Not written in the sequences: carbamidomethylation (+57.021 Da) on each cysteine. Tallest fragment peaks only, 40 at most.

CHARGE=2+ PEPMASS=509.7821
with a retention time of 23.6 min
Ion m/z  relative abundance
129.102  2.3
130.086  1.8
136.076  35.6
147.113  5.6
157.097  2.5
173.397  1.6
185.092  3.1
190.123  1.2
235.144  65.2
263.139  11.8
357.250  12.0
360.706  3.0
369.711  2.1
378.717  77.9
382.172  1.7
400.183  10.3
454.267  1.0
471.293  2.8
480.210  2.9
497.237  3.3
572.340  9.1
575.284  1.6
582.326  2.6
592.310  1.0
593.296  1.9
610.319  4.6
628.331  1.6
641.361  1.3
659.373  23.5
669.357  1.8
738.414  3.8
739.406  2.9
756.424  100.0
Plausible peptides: {"YVPSTNPLK": "high"}
Calculated mass: 1017.5495 Da
Intensity explained: 95%
Organism: Ferrimicrobium acidiphilum
Neutral mass: 1017.550 Da
Specificity: one end was not made by the enzyme
Annotated peaks: 147.113 y(1) +K, 357.250 y(3) +PL, 471.293 y(4) +N, 572.340 y(5) +T, 659.373 y(6) +S, 756.424 y(7) +P, 378.717 y(7)++, 263.139 b(2) +YV, 129.102 y(1)-H2O, 130.086 y(1)-NH3, 454.267 y(4)-NH3, 641.361 y(6)-H2O, 738.414 y(7)-H2O, 739.406 y(7)-NH3, 369.711 y(7)-H2O++, 235.144 a(2), 157.097 PS-CO internal, 185.092 PS internal, 400.183 PSTN internal, 497.237 PSTNP internal, 610.319 PSTNPL internal, 136.076 Y immonium

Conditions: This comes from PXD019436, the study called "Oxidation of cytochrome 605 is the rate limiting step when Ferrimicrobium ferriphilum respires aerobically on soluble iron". The sample was obtained from Ferrimicrobium acidiphilum DSM 19497. The sample: run type: fraction series; strain: DSM 19497; material: cells; fraction: basic reverse phase fraction 08. Peptides were produced with trypsin as the protease. Data were collected with HCD fragmentation on Orbitrap Fusion.